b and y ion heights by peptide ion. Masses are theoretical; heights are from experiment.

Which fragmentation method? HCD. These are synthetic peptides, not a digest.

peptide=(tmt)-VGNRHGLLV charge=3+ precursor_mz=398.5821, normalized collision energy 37
(118.086,15) = y1; (231.170,7) = y2; (328.706,17) = b4++; (329.239,4) = b1
(386.260,2) = b2; (397.235,13) = b5++; (404.743,3) = y7++; (425.746,100) = b6++
(482.288,38) = b7++; (500.303,3) = b3; (538.830,2) = b8++; (656.404,4) = b4
(850.484,1) = b6

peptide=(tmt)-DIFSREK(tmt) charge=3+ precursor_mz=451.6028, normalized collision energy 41
(345.197,100) = b1; (374.729,5) = y4++; (376.276,48) = y1; (424.745,11) = b5++
(448.264,8) = y5++; (458.281,71) = b2; (489.266,5) = b6++; (504.806,43) = y6++
(505.318,69) = y2; (605.350,34) = b3; (692.382,13) = b4

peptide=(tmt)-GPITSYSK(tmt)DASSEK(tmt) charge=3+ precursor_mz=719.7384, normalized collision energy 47
(287.192,100) = b1; (376.276,56) = y1; (384.244,21) = b2; (497.328,37) = b3
(505.318,13) = y2; (592.350,17) = y3; (598.376,24) = b4; (655.372,4) = y8++
(679.382,16) = y4; (685.408,17) = b5; (704.398,9) = b9++; (750.419,24) = y5
(780.419,1) = y10++; (830.943,2) = y11++; (848.472,9) = b6; (865.446,12) = y6
(935.504,6) = b7

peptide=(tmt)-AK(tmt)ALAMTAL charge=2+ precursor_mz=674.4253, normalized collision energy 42
(132.102,9) = y1; (203.139,9) = y2; (301.207,8) = b1; (304.187,1) = y3
(421.797,77) = b4++; (457.315,100) = b5++; (522.836,35) = b6++; (573.359,15) = b7++
(608.878,2) = b8++; (658.465,8) = b2; (729.502,8) = b3; (842.586,7) = b4
(913.624,8) = b5; (1044.664,2) = b6

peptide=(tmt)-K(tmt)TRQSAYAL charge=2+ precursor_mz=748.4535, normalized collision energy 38
(132.102,6) = y1; (203.139,11) = y2; (486.821,10) = b4++; (530.337,18) = b5++
(565.856,41) = b6++; (587.428,14) = b1; (647.388,100) = b7++; (682.906,94) = b8++
(808.431,8) = y7; (844.577,5) = b3; (909.479,17) = y8

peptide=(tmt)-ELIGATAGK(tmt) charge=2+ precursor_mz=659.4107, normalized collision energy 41
(359.213,100) = b1; (376.276,17) = y1; (433.297,31) = y2; (472.297,91) = b2
(504.334,20) = y3; (585.381,38) = b3; (605.382,32) = y4; (642.402,29) = b4
(676.419,17) = y5; (713.440,23) = b5; (733.441,62) = y6; (814.487,16) = b6
(846.525,28) = y7; (885.524,8) = b7; (959.609,21) = y8

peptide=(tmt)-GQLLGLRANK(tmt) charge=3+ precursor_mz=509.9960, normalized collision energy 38
(287.192,17) = b1; (376.276,41) = y1; (415.250,62) = b2; (444.285,14) = y6++
(484.316,47) = b7++; (490.319,70) = y2; (500.827,14) = y7++; (519.835,7) = b8++
(528.334,100) = b3; (557.369,17) = y8++; (561.356,95) = y3; (576.856,15) = b9++
(621.398,13) = y9++; (641.418,54) = b4; (698.440,91) = b5; (717.457,5) = y4
(811.524,20) = b6; (887.562,6) = y6

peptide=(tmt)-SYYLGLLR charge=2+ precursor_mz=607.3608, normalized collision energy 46
(175.119,100) = y1; (288.203,9) = y2; (317.202,38) = b1; (401.287,4) = y3
(458.309,9) = y4; (480.266,66) = b2; (571.393,8) = y5; (643.329,81) = b3
(734.456,7) = y6; (756.413,32) = b4; (813.434,62) = b5; (897.519,5) = y7
(926.518,6) = b6

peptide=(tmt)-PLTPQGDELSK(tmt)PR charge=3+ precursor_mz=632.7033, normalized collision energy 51
(175.119,53) = y1; (272.172,51) = y2; (327.223,14) = b1; (358.734,2) = y4++
(415.276,7) = y5++; (440.307,100) = b2; (479.798,8) = y6++; (541.355,73) = b3
(629.430,7) = y3; (678.378,3) = y10++; (716.462,15) = y4; (766.466,3) = b5
(785.444,3) = y12++; (823.488,2) = b6; (829.546,11) = y5; (938.514,6) = b7
(958.588,20) = y6; (1067.557,6) = b8; (1073.615,4) = y7; (1130.637,13) = y8
(1180.641,4) = b9; (1258.695,4) = y9; (1355.748,11) = y10

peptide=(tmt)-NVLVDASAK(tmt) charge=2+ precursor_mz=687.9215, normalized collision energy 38
(344.213,93) = b1; (376.276,43) = y1; (443.282,100) = b2; (447.313,25) = y2
(534.345,32) = y3; (556.366,87) = b3; (605.382,93) = y4; (655.434,38) = b4
(720.409,57) = y5; (770.461,73) = b5; (819.477,42) = y6; (841.498,19) = b6
(928.530,15) = b7; (932.561,39) = y7; (999.567,6) = b8; (1031.630,17) = y8

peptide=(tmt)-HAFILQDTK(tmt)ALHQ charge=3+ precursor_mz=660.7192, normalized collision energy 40
(147.076,29) = y1; (184.118,2) = b1++; (219.637,4) = b2++; (284.135,49) = y2
(293.171,20) = b3++; (349.713,14) = b4++; (367.229,45) = b1; (397.219,3) = y3
(406.255,3) = b5++; (413.261,1) = y5++; (438.266,64) = b2; (463.785,2) = y6++
(468.257,3) = y4; (470.284,2) = b6++; (527.798,2) = b7++; (585.335,100) = b3
(698.419,55) = b4; (756.951,28) = b9++; (792.469,23) = b10++; (811.503,17) = b5
(825.514,3) = y5; (849.011,5) = b11++; (926.562,4) = y6; (939.561,5) = b6
(1041.589,4) = y7; (1054.588,8) = b7; (1155.636,2) = b8; (1169.648,3) = y8
(1282.732,2) = y9